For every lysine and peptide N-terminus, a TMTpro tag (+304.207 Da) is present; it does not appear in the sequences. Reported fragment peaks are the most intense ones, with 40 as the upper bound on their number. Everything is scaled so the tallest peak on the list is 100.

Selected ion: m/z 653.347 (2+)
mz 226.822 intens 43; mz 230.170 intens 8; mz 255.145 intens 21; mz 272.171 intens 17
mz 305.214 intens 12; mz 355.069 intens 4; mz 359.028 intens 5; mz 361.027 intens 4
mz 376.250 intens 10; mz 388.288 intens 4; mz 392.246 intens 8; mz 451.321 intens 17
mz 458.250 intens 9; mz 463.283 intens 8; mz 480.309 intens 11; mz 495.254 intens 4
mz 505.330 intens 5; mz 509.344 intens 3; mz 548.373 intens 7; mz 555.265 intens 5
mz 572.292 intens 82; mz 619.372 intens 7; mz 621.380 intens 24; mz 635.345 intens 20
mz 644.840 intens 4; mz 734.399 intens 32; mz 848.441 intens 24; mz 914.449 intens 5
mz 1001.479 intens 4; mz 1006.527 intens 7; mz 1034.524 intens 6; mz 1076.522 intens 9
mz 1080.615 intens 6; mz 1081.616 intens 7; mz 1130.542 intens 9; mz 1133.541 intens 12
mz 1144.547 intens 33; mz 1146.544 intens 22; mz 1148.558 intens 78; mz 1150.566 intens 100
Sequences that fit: {"SINDNWPR": "firm"}
Molecular formula: C51[13C]7H89N15[15N]2O17; Calculated mass: 1304.6798 Da; Matched intensity: 35%; Backbone bonds with an ion: 6 of 7; Measured neutral mass: 1304.679 Da; Specificity: one end was not made by the enzyme; Order taken from the database: P7-R8
Fragment matches: {"y2-NH3": 255.145, "y2": 272.171, "cleaved tag": 305.214, "b1": 392.246, "y3": 458.250, "b2": 505.330, "y4-NH3": 555.265, "y4": 572.292, "b3": 619.372, "b4": 734.399, "b5": 848.441, "y7": 914.449, "a6": 1006.527, "b6": 1034.524}

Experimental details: The proteins underwent trypsin digestion. Spectrometer: Orbitrap Fusion Lumos.